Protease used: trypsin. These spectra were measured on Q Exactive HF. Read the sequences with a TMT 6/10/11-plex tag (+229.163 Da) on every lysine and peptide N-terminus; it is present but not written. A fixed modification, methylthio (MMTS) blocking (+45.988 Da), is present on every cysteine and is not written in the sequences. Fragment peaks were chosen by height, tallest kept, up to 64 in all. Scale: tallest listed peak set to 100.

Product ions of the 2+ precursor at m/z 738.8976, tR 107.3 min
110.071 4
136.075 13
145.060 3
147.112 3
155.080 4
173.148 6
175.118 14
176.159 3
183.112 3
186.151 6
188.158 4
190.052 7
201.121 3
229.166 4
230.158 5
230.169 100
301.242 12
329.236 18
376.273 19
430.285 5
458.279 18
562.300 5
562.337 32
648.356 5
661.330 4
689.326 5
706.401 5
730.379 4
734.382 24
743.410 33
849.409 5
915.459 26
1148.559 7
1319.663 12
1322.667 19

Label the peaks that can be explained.
y1 +K 376.273, y3 +GE 562.337, y5 +GD 734.382, y6 +D 849.409, y9 +EGL 1148.559, b1 +V 329.236, b2 +E 458.279, b5 +GLD 743.410, b7 +GD 915.459, a1 301.242, a2 430.285, parent-17^2 730.379, intact tag 230.169

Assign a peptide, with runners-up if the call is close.
1. VEGLDGDGEK (0.99)